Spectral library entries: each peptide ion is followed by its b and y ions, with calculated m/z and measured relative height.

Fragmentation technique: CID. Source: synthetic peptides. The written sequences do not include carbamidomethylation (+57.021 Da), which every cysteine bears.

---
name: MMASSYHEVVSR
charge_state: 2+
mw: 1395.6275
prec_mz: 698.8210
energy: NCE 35
mass: [262.151, 263.088, 334.125, 361.219, 363.698, 421.157, 445.230, 460.288, 488.746, 508.189, 532.262, 568.249, 589.330, 633.301, 671.253, 726.389, 808.312, 889.453, 937.354, 976.485, 1036.423, 1063.517, 1134.554, 1135.491, 1222.523, 1265.594]
height: [100, 140, 100, 150, 90, 40, 50, 230, 90, 20, 410, 999, 380, 380, 50, 719, 170, 500, 180, 450, 190, 480, 619, 270, 30, 60]
label: ["y(2)+", "b(2)+", "b(3)+", "y(3)+", "y(6)++", "b(4)+", "y(7)++", "y(4)+", "y(8)++", "b(5)+", "y(9)++", "b(10)++", "y(5)+", "y(11)++", "b(6)+", "y(6)+", "b(7)+", "y(7)+", "b(8)+", "y(8)+", "b(9)+", "y(9)+", "y(10)+", "b(10)+", "b(11)+", "y(11)+"]

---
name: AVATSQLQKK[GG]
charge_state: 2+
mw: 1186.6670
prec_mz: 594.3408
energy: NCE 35
mass: [171.113, 242.150, 261.156, 343.198, 379.730, 389.251, 423.246, 430.230, 464.267, 473.769, 509.288, 517.309, 558.288, 558.822, 630.393, 671.372, 758.452, 799.431, 845.484, 927.526, 946.532, 1017.569]
height: [30, 120, 300, 110, 20, 480, 80, 40, 20, 310, 999, 410, 200, 70, 460, 240, 190, 220, 420, 210, 280, 140]
label: ["b(2)+", "b(3)+", "y(1)+", "b(4)+", "y(5)++", "y(2)+", "y(6)++", "b(5)+", "b(9)++", "y(7)++", "y(8)++", "y(3)+", "b(6)+", "y(9)++", "y(4)+", "b(7)+", "y(5)+", "b(8)+", "y(6)+", "b(9)+", "y(7)+", "y(8)+"]

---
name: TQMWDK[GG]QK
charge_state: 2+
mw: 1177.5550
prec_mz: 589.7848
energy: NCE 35
mass: [230.114, 275.171, 361.154, 475.232, 517.309, 539.261, 547.233, 632.336, 662.260, 818.416, 904.398, 949.456, 1032.457]
height: [450, 20, 180, 80, 220, 50, 70, 320, 100, 609, 40, 999, 80]
label: ["b(2)+", "y(2)+", "b(3)+", "y(6)++", "y(3)+", "y(7)++", "b(4)+", "y(4)+", "b(5)+", "y(5)+", "b(6)+", "y(6)+", "b(7)+"]

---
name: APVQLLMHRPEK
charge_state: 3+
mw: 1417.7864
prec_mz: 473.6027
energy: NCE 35
mass: [169.097, 333.688, 373.208, 399.208, 455.750, 512.292, 523.800, 576.321, 622.392, 625.856, 636.848, 666.368, 674.382]
height: [100, 67, 100, 67, 100, 300, 33, 632, 67, 999, 266, 67, 599]
label: ["b(2)+", "y(5)++", "y(3)+", "y(6)++", "y(7)++", "y(8)++", "b(9)++", "y(9)++", "b(6)+", "y(10)++", "b(11)++", "y(5)+", "y(11)++"]

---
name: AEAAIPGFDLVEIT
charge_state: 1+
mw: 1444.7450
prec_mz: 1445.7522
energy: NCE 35
mass: [757.388, 872.415, 985.499, 990.514, 1084.567, 1103.598, 1213.610, 1245.672, 1326.694]
height: [30, 50, 60, 999, 230, 80, 649, 20, 839]
label: ["b(8)+", "b(9)+", "b(10)+", "y(9)+", "b(11)+", "y(10)+", "b(12)+", "y(12)+", "b(13)+"]

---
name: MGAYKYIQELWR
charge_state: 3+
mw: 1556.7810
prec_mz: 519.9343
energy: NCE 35
mass: [189.069, 260.106, 504.269, 568.317, 599.302, 649.848, 685.367, 714.328, 731.383]
height: [30, 30, 180, 90, 30, 180, 180, 999, 10]
label: ["b(2)+", "b(3)+", "y(7)++", "y(8)++", "b(10)++", "y(9)++", "y(10)++", "b(6)+", "y(5)+"]